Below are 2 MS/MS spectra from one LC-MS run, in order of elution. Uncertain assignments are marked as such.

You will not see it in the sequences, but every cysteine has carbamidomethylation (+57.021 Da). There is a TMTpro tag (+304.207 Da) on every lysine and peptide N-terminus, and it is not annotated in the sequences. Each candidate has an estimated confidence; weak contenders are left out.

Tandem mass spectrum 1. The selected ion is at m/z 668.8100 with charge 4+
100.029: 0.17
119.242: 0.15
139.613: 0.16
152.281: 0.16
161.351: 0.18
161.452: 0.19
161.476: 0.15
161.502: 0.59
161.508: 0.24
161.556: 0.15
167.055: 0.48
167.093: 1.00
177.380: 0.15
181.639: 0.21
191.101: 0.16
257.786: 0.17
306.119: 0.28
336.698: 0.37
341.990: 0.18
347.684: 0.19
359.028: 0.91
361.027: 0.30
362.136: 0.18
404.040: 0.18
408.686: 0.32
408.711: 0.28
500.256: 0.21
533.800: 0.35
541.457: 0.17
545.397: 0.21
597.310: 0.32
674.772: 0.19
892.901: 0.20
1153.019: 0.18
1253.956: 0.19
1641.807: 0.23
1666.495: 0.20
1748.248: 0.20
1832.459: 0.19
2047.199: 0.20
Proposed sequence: no confident match

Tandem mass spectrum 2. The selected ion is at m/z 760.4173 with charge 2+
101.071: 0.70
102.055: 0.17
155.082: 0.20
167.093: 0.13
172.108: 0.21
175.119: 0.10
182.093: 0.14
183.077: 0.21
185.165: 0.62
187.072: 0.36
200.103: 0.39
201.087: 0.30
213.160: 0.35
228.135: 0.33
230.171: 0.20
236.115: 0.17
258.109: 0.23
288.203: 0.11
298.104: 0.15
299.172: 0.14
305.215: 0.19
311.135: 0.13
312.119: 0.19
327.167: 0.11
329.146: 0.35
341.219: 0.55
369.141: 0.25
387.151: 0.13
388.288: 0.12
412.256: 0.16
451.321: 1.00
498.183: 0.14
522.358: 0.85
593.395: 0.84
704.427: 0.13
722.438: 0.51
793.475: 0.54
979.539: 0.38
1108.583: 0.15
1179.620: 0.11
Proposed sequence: unassigned

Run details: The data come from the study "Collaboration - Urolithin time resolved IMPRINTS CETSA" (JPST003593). Source organism: Homo sapiens. Time-resolved IMPRINTS-CETSA was used to profile changes in protein thermal stability and abundance in HEK293 cells treated with urolithin. Cells from three biological replicates treated with DMSO or urolithin for 30 min, 2 h, 6 h and 12 h were heated and multiplexed with TMT16 labels, and each multiplex was fractionated before LC-MS. Recorded for this sample: strain: HEK293; material: cells; fraction: 18. Protease for the digest: trypsin. Spectra were recorded on Q Exactive using HCD fragmentation.